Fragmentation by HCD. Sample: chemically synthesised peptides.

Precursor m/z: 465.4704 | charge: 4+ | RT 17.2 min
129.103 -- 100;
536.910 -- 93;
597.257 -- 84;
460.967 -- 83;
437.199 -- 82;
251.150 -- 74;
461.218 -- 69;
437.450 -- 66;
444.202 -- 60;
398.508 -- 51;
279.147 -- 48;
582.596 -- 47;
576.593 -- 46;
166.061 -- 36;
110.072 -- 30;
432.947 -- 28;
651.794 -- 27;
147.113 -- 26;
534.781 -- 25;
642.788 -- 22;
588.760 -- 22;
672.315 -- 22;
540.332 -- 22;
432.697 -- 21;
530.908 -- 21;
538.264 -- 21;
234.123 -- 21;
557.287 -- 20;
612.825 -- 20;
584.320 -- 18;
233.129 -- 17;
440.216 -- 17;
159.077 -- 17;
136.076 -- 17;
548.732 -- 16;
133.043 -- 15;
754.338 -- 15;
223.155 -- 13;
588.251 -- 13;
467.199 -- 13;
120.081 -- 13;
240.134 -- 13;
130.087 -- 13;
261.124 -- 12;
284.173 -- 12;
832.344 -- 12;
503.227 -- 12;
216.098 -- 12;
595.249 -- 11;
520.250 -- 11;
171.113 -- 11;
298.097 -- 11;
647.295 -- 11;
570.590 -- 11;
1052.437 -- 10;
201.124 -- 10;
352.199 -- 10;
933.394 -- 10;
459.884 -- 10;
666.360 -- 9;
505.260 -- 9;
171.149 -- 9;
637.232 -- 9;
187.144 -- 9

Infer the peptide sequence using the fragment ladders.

Charge 4+ and m/z 465.4704 put the neutral mass of the precursor at 1857.852 Da.

y series, C-terminal end first, starting from the mass of water plus a proton (19.018):
y1 147.113: +128.095 = K
y2 284.173: +137.060 = H
y3 444.202: +160.029 = C(+57.02)
y4 557.287: +113.085 = L/I
y5 672.315: +115.028 = D
y6 832.344: +160.029 = C(+57.02)
y7 933.394: +101.050 = T
Between the last y ion and the whole peptide (MH+): 925.47 = residues not identified by this step

Start at 1.007 (a proton) and follow the b series from the N-terminus:
b2 251.150: +250.143 = tentatively H + L/I, order unknown
b3 352.199: +101.049 = T
b(n) 538.264: +186.065 = tentatively W, or A + D, or E + G, order unknown
b(n) 666.360: +128.096 = K

b 666.360 plus y 933.394 differs from the neutral mass plus two protons by 260.11 = tentatively L/I + M(+15.99), or P + Y, order unknown

Sequence with mass gaps: <250.143>T<186.065>K<260.11>TC(cam)DLC(cam)HK. Leu and Ile weigh the same, so both are written L.

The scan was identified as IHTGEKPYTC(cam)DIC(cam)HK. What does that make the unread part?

250.143 Da is IH, whose residues add up to 250.143.
186.065 Da is GE, whose residues add up to 186.064.
260.11 Da is PY, whose residues add up to 260.116.
The peptide's calculated mass is 1857.850 Da.

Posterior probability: 99%
Identified fragments:
immonium H: 110.072
y1-H2O: 129.103
y1-NH3: 130.087
immonium C(cam): 133.043
immonium Y: 136.076
y1: 147.113
int TG: 159.077
a2: 223.155
int PY-CO: 233.129
b2: 251.150
int PY: 261.124
y4 2+: 279.147
y2: 284.173
int C(cam)H: 298.097
b3: 352.199
y9 3+: 398.508
y14 4+: 437.199
y14 4+ iso1: 437.450
y3: 444.202
precursor-H2O 4+: 460.967
precursor-NH3 4+: 461.218
y7 2+: 467.199
y12 3+: 503.227
b9-H2O 2+: 505.260
b5-H2O: 520.250
y13 3+: 536.910
b5: 538.264
y8 2+: 548.732
y4: 557.287
y14 3+: 582.596
y9-H2O 2+: 588.251
y9 2+: 597.257
int PYTC(cam)D: 637.232
b11-H2O 2+: 642.788
b11 2+: 651.794
b6: 666.360
y5: 672.315
y12 2+: 754.338
y6: 832.344
y7: 933.394